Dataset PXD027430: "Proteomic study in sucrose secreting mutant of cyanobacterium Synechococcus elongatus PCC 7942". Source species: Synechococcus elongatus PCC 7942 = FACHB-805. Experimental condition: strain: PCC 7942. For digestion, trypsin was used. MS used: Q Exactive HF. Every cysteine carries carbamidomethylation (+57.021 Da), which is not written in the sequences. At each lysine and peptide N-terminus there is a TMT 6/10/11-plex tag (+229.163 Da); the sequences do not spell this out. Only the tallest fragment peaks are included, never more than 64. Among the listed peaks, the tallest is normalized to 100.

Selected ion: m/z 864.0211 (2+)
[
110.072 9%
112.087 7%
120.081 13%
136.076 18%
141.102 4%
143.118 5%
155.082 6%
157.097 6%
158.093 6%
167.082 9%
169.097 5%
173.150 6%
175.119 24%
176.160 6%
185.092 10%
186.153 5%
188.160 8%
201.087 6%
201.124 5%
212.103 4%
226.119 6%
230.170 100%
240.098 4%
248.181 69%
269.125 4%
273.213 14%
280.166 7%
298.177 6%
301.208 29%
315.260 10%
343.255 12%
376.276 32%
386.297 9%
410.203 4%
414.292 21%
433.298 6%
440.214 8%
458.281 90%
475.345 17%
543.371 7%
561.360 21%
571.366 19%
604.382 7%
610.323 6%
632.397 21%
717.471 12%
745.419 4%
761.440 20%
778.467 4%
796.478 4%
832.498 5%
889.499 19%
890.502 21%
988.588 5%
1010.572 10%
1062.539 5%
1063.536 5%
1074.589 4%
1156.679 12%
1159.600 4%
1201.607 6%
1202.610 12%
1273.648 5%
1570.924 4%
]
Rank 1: LDLPAGVDIEVK [secure]
PTMs: only the fixed ones | Formula: C73[13C]8H137N15[15N]2O23 | Monoisotopic mass: 1726.0282 Da | Precursor error: -0.3 ppm | Intensity explained: 42% | Bond coverage: 10 of 11 | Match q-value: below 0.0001 | Source protein: Small ribosomal subunit protein uS10 (rpsJ, Q31PV6) | Taxon: Synechococcus elongatus | Measured neutral mass: 1726.028 Da | Stretches of unproven order: P4-A5
Peak annotations:
* 376.28 = y1 +K
* 475.35 = y2 +V
* 604.38 = y3 +E
* 717.47 = y4 +I
* 832.50 = y5 +D
* 988.59 = y7 +GV
* 1156.68 = y9 +PA
* 343.26 = b1 +L
* 458.28 = b2 +D
* 571.37 = b3 +L
* 796.48 = b6 +PAG
* 1010.57 = b8 +VD
* 778.47 = b6-H2O
* 315.26 = a1
* 543.37 = a3
* 226.12 = int. PAG
* 440.21 = int. PAGVD
* 230.17 = whole tag